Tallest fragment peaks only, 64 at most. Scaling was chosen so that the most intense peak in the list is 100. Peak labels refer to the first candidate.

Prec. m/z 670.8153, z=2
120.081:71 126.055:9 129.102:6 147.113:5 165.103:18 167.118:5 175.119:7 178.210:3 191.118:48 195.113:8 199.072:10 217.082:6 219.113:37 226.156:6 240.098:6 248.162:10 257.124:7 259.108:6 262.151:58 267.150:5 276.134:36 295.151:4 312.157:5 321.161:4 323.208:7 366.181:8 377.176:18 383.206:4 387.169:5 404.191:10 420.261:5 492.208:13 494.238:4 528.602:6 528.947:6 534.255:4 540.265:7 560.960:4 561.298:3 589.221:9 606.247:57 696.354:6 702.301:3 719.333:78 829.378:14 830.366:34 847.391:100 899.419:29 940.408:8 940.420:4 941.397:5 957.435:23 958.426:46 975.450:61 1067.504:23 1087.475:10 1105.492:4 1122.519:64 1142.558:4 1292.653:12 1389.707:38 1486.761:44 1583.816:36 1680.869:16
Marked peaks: y1 (175.119), y2 (262.151), y3 (377.176), y4 (492.208), y5 (606.247), y6 (719.333), y7 (847.391), y8 (975.450), y9 (1122.519), b2 (219.113), b3 (366.181), b4 (494.238), y5-NH3 (589.221), y6-NH3 (702.301), y7-H2O (829.378), y7-NH3 (830.366), y8-H2O (957.435), y8-NH3 (958.426), y9-NH3 (1105.492), a2 (191.118), internal QQ (257.124), internal FQ (276.134), internal FQQ (404.191), imm(F) (120.081)
Potential peptides:
#1 AFFQQLNDDSR - 0.99
Modifications: none; Calculated monoisotopic mass: 1339.6157 Da; Explained intensity: 67%; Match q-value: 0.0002; Protein match: U3 small nucleolar ribonucleoprotein protein MPP10 (LOC113498109, A0A7E5VZR3); Organism: Trichoplusia ni; Precursor neutral mass: 1339.616 Da

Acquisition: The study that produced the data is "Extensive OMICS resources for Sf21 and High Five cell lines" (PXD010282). Species listed for the study: Spodoptera frugiperda and Trichoplusia ni. Sample details: strain: High Five; material: cells; extract: tryptic peptides, high pH reversed-phase prefractionated; method: MaxQuant Andromeda peak list, HCD FTMS. Proteins were cut into peptides with trypsin. Charge deconvolution was applied to those fragments whose charge was readable.